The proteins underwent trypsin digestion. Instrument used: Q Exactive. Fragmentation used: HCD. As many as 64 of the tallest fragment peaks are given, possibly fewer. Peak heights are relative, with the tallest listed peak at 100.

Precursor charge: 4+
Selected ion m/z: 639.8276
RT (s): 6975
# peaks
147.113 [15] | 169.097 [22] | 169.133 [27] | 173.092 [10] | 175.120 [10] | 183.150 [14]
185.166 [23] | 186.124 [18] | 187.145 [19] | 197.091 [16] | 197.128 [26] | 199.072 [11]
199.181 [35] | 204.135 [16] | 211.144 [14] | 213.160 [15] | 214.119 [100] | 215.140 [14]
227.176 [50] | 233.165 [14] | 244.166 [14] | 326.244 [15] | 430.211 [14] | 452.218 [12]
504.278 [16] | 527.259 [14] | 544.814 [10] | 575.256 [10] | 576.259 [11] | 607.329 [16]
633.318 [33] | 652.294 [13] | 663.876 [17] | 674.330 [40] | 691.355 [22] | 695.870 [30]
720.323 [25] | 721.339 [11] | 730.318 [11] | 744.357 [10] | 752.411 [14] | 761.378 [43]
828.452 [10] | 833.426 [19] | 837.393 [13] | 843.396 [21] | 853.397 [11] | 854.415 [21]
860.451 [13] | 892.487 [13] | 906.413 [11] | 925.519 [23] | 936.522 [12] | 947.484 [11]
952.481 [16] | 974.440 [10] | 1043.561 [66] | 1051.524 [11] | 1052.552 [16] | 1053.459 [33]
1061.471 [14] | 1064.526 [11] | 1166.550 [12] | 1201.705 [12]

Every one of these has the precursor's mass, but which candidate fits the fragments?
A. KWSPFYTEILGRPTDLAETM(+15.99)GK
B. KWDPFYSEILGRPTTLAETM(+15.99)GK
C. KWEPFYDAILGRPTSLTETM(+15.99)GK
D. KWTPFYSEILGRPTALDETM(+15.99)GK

B
Matches among the b and y ions: 4 for A, 14 for B, 3 for C and 3 for D.

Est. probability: 99%
Fragment assignments: y1 at 147.113 | y2 at 204.135 | y4 at 452.218 | y6 at 652.294 | y10 at 1064.526 | y13++ at 695.870 | y14++ at 752.411 | y16++ at 860.451 | b3 at 430.211 | b4 at 527.259 | b5 at 674.330 | b6 at 837.393 | b8 at 1053.459 | b9 at 1166.550 | y2-H2O at 186.124 | y13-CH4SO++ at 663.876 | y16-CH4SO++ at 828.452 | b7-H2O at 906.413 | b9-NH3++ at 575.256